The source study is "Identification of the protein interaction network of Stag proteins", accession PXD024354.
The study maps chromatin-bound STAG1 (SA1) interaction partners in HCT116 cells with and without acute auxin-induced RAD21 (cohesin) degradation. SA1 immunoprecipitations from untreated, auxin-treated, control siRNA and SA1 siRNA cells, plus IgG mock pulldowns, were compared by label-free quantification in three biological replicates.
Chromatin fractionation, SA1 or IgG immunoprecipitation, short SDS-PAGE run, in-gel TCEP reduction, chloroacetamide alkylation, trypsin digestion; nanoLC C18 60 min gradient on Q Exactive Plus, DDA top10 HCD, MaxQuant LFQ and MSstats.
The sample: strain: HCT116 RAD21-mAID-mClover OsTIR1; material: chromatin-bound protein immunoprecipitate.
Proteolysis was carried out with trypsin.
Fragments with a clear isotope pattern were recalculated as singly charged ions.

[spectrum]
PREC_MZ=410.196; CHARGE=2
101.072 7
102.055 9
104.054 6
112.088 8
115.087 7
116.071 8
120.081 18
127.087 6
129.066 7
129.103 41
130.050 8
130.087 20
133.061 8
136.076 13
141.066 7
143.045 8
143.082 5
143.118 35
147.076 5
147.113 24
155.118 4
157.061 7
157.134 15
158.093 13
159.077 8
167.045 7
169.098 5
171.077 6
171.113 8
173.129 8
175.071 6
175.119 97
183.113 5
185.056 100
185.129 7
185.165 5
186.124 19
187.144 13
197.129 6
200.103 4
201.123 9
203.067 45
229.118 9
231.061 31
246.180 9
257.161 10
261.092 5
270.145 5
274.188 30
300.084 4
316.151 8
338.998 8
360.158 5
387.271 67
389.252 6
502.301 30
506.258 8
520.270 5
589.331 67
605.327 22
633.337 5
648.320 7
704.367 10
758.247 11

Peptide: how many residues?
7 residues in total.

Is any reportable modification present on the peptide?
No, nothing to report.

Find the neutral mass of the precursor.
Take the m/z, subtract 1.00728, multiply what remains by 2, and you get 818.377 Da.

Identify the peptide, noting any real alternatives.
1. DDSDLVR (confidence 99%)

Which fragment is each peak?
immonium R-NH3: 112.09
y1-NH3: 158.09
y1: 175.12
internal DL-CO: 201.12
a2: 203.07
internal DL: 229.12
b2: 231.06
y2-NH3: 257.16
y2: 274.19
b3-H2O: 300.08
internal SDL: 316.15
y3: 387.27
y4: 502.30
y5: 589.33

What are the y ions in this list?
y1, y2, y3, y4 and y5.

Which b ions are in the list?
b2.

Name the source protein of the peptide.
Sister chromatid cohesion protein PDS5 homolog B (PDS5B, Q9NTI5), residues 1202 to 1208.

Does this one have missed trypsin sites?
None were missed.